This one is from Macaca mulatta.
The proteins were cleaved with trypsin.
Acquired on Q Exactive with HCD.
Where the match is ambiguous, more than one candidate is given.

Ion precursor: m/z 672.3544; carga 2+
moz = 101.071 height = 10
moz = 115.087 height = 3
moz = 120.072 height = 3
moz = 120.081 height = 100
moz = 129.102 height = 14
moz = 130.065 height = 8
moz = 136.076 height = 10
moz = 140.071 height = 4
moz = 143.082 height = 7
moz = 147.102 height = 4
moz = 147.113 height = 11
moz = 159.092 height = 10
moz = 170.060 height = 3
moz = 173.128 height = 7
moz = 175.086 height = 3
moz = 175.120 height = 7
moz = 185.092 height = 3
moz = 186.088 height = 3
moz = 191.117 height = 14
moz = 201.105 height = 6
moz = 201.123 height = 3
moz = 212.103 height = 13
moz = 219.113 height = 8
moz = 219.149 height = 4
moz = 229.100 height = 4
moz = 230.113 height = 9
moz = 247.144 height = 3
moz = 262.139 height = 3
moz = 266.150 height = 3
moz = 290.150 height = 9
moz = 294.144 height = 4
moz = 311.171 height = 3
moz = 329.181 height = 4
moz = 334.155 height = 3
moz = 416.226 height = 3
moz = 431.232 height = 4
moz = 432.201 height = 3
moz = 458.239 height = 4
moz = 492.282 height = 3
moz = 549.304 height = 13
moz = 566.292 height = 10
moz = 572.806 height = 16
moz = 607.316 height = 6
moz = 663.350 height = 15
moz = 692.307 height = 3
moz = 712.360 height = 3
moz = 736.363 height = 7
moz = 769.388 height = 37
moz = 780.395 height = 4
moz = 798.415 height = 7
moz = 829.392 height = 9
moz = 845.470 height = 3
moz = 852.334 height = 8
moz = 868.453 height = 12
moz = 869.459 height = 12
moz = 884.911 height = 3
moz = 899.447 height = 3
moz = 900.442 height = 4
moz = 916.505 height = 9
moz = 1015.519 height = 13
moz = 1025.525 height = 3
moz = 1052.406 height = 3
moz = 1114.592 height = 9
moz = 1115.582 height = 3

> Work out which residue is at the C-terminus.
The residue is lysine (K).

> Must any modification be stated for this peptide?
No reportable modification.

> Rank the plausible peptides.
QTVFVGYGPTFK
Reliability: firm, 99%
Alternative assignments: -

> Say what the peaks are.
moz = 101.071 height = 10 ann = a1
moz = 115.087 height = 3 ann = ?
moz = 120.072 height = 3 ann = ?
moz = 120.081 height = 100 ann = imm F
moz = 129.102 height = 14 ann = y1-H2O
moz = 130.065 height = 8 ann = ?
moz = 136.076 height = 10 ann = imm Y
moz = 140.071 height = 4 ann = ?
moz = 143.082 height = 7 ann = ?
moz = 147.102 height = 4 ann = ?
moz = 147.113 height = 11 ann = y1
moz = 159.092 height = 10 ann = ?
moz = 170.060 height = 3 ann = ?
moz = 173.128 height = 7 ann = internal TV-CO
moz = 175.086 height = 3 ann = ?
moz = 175.120 height = 7 ann = ?
moz = 185.092 height = 3 ann = ?
moz = 186.088 height = 3 ann = ?
moz = 191.117 height = 14 ann = ?
moz = 201.105 height = 6 ann = ?
moz = 201.123 height = 3 ann = internal TV
moz = 212.103 height = 13 ann = b2-H2O
moz = 219.113 height = 8 ann = ?
moz = 219.149 height = 4 ann = internal VF-CO
moz = 229.100 height = 4 ann = ?
moz = 230.113 height = 9 ann = b2
moz = 247.144 height = 3 ann = internal VF
moz = 262.139 height = 3 ann = ?
moz = 266.150 height = 3 ann = ?
moz = 290.150 height = 9 ann = ?
moz = 294.144 height = 4 ann = ?
moz = 311.171 height = 3 ann = b3-H2O
moz = 329.181 height = 4 ann = b3
moz = 334.155 height = 3 ann = ?
moz = 416.226 height = 3 ann = ?
moz = 431.232 height = 4 ann = ?
moz = 432.201 height = 3 ann = ?
moz = 458.239 height = 4 ann = b4-H2O
moz = 492.282 height = 3 ann = y4
moz = 549.304 height = 13 ann = y5
moz = 566.292 height = 10 ann = ?
moz = 572.806 height = 16 ann = ?
moz = 607.316 height = 6 ann = ?
moz = 663.350 height = 15 ann = parent-H2O 2+
moz = 692.307 height = 3 ann = ?
moz = 712.360 height = 3 ann = y6
moz = 736.363 height = 7 ann = ?
moz = 769.388 height = 37 ann = y7
moz = 780.395 height = 4 ann = ?
moz = 798.415 height = 7 ann = ?
moz = 829.392 height = 9 ann = ?
moz = 845.470 height = 3 ann = ?
moz = 852.334 height = 8 ann = ?
moz = 868.453 height = 12 ann = y8
moz = 869.459 height = 12 ann = y8 M+1
moz = 884.911 height = 3 ann = ?
moz = 899.447 height = 3 ann = ?
moz = 900.442 height = 4 ann = ?
moz = 916.505 height = 9 ann = ?
moz = 1015.519 height = 13 ann = y9
moz = 1025.525 height = 3 ann = ?
moz = 1052.406 height = 3 ann = ?
moz = 1114.592 height = 9 ann = y10
moz = 1115.582 height = 3 ann = ?